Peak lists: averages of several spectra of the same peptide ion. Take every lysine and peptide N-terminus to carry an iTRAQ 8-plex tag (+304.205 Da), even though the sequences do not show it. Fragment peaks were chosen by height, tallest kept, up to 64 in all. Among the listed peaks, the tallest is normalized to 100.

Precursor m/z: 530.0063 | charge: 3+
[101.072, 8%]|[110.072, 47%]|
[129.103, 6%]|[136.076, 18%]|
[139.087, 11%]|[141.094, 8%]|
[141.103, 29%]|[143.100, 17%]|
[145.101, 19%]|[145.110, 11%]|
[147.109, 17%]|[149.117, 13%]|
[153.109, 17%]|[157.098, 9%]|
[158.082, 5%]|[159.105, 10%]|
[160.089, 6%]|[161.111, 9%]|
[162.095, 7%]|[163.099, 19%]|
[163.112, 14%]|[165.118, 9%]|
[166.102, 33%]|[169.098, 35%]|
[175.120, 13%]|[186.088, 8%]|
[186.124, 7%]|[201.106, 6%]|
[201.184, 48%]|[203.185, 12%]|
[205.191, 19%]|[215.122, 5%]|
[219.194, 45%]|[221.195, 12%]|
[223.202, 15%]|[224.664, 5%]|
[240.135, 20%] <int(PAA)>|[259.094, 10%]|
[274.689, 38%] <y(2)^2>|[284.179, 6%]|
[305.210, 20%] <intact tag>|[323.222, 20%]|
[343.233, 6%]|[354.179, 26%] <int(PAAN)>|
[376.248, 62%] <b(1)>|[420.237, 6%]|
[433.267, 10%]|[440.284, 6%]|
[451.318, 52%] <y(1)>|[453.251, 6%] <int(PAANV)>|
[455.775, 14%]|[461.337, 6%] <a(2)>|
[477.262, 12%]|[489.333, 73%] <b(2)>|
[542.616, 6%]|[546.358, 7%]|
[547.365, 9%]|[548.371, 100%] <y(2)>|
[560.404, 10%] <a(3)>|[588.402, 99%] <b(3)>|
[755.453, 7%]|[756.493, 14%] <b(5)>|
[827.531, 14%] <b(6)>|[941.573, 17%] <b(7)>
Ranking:
- AIVPAANVPK: almost certain
Molecular formula: C59[13C]14H126N18[15N]2O18
Calculated monoisotopic mass: 1586.9969 Da
Matched intensity: 45%
Protein's organism: Escherichia coli
Residues the ladder does not order: P4-A5

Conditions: Sample from Escherichia coli. MS/MS fragmentation: HCD.